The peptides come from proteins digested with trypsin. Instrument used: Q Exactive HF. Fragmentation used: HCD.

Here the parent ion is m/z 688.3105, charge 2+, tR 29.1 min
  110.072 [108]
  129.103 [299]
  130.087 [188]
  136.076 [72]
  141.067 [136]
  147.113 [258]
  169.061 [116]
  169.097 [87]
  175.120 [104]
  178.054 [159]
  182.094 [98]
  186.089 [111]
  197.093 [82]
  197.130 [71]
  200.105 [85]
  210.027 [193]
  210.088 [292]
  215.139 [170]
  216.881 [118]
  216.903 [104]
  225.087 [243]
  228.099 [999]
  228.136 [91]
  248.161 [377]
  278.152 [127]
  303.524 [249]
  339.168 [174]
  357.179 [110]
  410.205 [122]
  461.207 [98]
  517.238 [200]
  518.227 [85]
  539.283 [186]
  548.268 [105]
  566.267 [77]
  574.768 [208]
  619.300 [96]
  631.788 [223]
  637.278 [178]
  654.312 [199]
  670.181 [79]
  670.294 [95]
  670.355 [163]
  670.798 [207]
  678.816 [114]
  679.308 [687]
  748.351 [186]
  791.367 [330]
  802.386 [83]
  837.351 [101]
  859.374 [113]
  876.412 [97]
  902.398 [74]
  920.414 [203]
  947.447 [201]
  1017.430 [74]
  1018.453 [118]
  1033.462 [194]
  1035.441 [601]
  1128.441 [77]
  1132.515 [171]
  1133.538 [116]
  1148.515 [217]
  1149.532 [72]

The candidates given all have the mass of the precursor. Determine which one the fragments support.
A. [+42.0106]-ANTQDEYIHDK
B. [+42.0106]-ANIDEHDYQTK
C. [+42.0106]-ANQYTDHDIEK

The answer is B.

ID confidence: strong, 85%
Marked peaks: 228.099 = b2; 679.308 = precursor-H2O²⁺; 1035.441 = y8; 248.161 = y2; 791.367 = y6; 129.103 = y1-H2O; 210.088 = b2-H2O; 147.113 = y1; 631.788 = y10²⁺; 1148.515 = y9; 574.768 = y9²⁺; 920.414 = y7; 654.312 = y5; 130.087 = y1-NH3; 539.283 = y4; 637.278 = y5-NH3; 110.072 = imm H; 228.136 = internal NI; 518.227 = y8²⁺; 200.105 = a2; 1017.430 = y8-H2O; 902.398 = y7-H2O; 136.076 = imm Y